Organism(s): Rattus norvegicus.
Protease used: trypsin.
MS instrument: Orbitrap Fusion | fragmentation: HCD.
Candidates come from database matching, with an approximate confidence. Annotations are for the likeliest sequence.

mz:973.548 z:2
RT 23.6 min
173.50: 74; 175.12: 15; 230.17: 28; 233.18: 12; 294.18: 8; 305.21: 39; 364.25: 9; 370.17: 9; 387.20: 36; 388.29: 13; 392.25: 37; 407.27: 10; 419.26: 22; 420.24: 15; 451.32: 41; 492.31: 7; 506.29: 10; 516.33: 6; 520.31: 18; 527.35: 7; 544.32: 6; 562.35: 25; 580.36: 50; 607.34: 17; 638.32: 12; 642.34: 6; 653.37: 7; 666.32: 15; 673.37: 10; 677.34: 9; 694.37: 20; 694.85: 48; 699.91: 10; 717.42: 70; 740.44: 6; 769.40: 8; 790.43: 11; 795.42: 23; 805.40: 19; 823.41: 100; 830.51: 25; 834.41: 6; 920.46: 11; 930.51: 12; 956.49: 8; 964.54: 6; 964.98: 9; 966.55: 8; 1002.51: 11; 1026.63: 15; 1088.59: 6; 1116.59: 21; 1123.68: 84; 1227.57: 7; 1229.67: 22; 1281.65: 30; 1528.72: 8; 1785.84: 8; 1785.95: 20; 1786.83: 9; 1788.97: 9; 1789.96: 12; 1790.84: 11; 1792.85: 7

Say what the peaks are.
{"internal PPV": 294.18, "tag ion": 305.21, "a1": 364.25, "b1": 392.25, "internal PPVI": 407.27, "y1": 451.32, "a2": 492.31, "b2": 520.31, "internal PPVIH": 544.32, "y7 2+": 562.35, "y2": 580.36, "b3": 607.34, "internal PPVIHE": 673.37, "b4-NH3": 677.34, "b4": 694.37, "y3": 717.42, "a5": 795.42, "b5-H2O": 805.40, "b5": 823.41, "y4": 830.51, "b6": 920.46, "prec-H2O 2+": 964.54, "y6": 1026.63, "a8": 1088.59, "b8": 1116.59, "y7": 1123.68, "b9": 1229.67}

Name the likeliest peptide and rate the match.
(tmtpro)-SQSSEPPVIHEK(tmtpro)
Confidence: confident, 99%

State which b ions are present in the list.
b1, b2, b3, b4, b5, b6, b8 and b9.